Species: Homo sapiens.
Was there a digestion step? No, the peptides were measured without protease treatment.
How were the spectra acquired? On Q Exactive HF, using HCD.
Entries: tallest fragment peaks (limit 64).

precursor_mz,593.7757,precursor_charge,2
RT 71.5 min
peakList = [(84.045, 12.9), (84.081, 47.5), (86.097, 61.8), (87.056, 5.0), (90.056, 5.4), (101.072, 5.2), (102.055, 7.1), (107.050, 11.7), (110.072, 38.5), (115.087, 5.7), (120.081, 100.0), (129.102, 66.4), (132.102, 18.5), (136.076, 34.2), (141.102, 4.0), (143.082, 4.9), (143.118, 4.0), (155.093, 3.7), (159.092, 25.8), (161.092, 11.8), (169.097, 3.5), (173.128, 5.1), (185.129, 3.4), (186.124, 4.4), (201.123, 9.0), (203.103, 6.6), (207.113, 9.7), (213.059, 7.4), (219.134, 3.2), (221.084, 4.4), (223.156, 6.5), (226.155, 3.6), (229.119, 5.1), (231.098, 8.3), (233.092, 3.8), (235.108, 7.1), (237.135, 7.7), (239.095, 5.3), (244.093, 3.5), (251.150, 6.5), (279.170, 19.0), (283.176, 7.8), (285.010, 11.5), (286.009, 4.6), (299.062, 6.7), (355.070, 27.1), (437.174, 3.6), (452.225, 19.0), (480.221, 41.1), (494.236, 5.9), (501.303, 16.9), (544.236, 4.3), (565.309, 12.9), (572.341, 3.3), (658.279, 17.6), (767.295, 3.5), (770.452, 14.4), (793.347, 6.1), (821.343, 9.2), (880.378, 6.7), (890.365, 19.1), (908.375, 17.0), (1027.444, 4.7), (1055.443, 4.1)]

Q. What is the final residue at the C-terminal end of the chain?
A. Residue: leucine or isoleucine (L/I).

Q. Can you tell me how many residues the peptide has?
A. 9 amino acid residues.

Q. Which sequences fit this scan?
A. REEENYSFL
Match confidence: almost certain, 99%

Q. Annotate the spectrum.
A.
132.102: y(1)
279.170: y(2)
544.236: b(4)
658.279: b(5)
821.343: b(6)
908.375: b(7)
1055.443: b(8)
890.365: b(7)-H2O
793.347: a(6)
880.378: a(7)
1027.444: a(8)
84.045: immonium E-H2O
86.097: immonium L/I
87.056: immonium N
102.055: immonium E
120.081: immonium F
136.076: immonium Y

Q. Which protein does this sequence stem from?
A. Mediator of RNA polymerase II transcription subunit 9 (MED9, Q9NWA0), residues 58 to 66.